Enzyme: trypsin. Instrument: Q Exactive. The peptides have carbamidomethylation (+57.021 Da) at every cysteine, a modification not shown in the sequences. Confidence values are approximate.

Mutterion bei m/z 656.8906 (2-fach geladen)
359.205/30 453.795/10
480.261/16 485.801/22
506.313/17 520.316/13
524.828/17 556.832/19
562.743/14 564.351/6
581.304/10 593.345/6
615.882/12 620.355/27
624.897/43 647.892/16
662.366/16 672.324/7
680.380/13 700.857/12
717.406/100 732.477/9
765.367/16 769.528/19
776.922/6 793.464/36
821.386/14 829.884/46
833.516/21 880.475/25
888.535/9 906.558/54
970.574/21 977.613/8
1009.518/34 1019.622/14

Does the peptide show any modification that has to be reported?
Yes, the peptide is modified: oxidation on M11.

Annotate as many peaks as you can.
520.316  y4
732.477  y6 +VI
833.516  y7 +T
970.574  y8 +H
485.801  y8 2+
556.832  y10 2+ +AA
480.261  b5
581.304  b6 +T
680.380  b7 +V
793.464  b8 +I
906.558  b9 +L
1019.622  b10 +L
769.528  y7-CH4SO
453.795  y8-CH4SO 2+
524.828  y10-CH4SO 2+
662.366  b7-H2O
888.535  b9-H2O
647.892  p-H2O 2+

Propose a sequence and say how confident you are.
{"SIAAHTVILLM[Oxidation]K": "99%"}

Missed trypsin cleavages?
The peptide contains none.

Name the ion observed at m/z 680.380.
The ion b7 gives the peak at m/z 680.380; it corresponds to the first 7 residues (SIAAHTV), charge 1+.